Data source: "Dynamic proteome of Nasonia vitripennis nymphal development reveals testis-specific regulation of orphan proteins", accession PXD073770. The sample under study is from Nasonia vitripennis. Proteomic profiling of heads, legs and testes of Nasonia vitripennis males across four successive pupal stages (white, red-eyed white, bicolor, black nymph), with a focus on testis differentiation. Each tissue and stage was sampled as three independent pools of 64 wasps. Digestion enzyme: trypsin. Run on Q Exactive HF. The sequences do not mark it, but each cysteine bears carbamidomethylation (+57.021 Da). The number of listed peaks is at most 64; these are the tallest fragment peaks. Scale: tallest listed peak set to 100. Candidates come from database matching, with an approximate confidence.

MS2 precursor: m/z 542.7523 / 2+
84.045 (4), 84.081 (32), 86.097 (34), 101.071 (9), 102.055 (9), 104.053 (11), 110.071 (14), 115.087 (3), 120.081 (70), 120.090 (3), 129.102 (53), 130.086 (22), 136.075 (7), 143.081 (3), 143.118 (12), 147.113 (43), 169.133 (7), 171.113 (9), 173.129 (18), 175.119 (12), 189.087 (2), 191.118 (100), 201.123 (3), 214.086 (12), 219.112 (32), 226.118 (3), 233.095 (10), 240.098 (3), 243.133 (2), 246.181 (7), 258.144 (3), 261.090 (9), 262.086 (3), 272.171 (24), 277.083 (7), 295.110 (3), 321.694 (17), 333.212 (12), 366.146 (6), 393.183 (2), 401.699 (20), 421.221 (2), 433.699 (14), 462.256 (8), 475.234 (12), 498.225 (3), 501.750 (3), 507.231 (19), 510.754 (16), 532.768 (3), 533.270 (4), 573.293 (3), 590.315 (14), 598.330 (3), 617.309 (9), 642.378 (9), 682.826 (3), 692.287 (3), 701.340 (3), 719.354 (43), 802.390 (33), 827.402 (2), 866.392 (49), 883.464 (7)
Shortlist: {"AFM(+15.99)EQESVK": 0.99}
Modified residues: oxidation on M3
Chemical formula: C46H73N11O17S
Mass error: -0.6 ppm
Intensity explained: 71%
Backbone bonds with an ion: 8 of 8
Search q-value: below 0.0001
Neutral mass: 1083.490 Da
Ions assigned:
- 147.113: y1
- 246.181: y2
- 333.212: y3
- 462.256: y4
- 590.315: y5
- 719.354: y6
- 866.392: y7
- 433.699: y7^2
- 507.231: y8^2
- 219.112: b2
- 366.146: b3
- 129.102: y1-18
- 130.086: y1-17
- 573.293: y5-17
- 701.340: y6-18
- 802.390: y7-64
- 401.699: y7-64^2
- 475.234: y8-64^2
- 498.225: y8-18^2
- 191.118: a2
- 510.754: parent-64^2
- 277.083: internal M(+15.99)E
- 295.110: internal FM(+15.99)
- 84.045: immonium E-18
- 84.081: immonium K-17
- 101.071: immonium Q
- 102.055: immonium E
- 104.053: immonium M
- 120.081: immonium F